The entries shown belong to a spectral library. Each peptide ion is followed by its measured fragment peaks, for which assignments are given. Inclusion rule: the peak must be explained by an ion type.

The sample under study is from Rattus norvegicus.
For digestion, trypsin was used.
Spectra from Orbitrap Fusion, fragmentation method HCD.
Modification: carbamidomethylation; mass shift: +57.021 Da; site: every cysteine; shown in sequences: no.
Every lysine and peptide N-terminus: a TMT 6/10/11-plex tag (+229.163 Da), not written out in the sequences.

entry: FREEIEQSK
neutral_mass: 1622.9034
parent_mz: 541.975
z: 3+
ions:
  230.170: 100  # cleaved tag
  376.276: 64  # y1
  396.216: 34  # b4^2
  463.308: 61  # y2
  517.280: 27  # b6^2
  591.367: 27  # y3
  645.357: 21  # b3-17
  720.409: 21  # y4
  774.399: 48  # b4-17
Confidence: secure, 99%

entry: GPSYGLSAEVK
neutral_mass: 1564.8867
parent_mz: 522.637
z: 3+
ions:
  136.076: 18  # Imm-Y
  159.076: 4  # int. SA
  173.092: 3  # int. AE-28
  183.113: 10  # int. LS-18
  201.087: 3  # int. AE
  201.123: 4  # int. LS
  230.170: 19  # cleaved tag
  287.192: 8  # b1
  288.119: 3  # int. SAE
  376.277: 69  # y1
  443.282: 6  # a3
  453.267: 10  # b3-18
  471.277: 30  # b3
  475.345: 54  # y2
  586.377: 10  # y3-18
  604.388: 32  # y3
  606.346: 19  # a4
  616.330: 4  # b4-18
  634.341: 30  # b4
  663.367: 7  # a5
  673.352: 4  # b5-18
  675.425: 17  # y4
  691.362: 100  # b5
  762.457: 15  # y5
  776.451: 17  # a6
  804.446: 17  # b6
  863.483: 4  # a7
  873.467: 16  # b7-18
  891.478: 9  # b7
  962.514: 4  # b8
  1091.557: 3  # b9
Confidence: secure, 99%

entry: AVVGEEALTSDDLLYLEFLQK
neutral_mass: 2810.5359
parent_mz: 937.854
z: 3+
ions:
  120.081: 31  # Imm-F
  136.076: 19  # Imm-Y
  215.139: 12  # int. LT
  230.171: 58  # cleaved tag
  243.134: 10  # int. LE
  249.160: 18  # int. LY-28
  277.155: 13  # int. LY
  301.208: 12  # b1
  318.094: 11  # int. SDD
  376.277: 76  # y1
  400.277: 26  # b2
  419.142: 24  # int. TSDD
  487.309: 16  # y2-17
  499.346: 23  # b3
  504.336: 53  # y2
  556.367: 13  # b4
  617.420: 35  # y3
  685.410: 40  # b5
  764.490: 28  # y4
  814.454: 54  # b6
  885.491: 100  # b7
  893.533: 17  # y5
  998.574: 53  # b8
  1006.616: 14  # y6
  1099.624: 15  # b9
  1169.678: 12  # y7
  1416.709: 17  # b12
Confidence: secure, 99%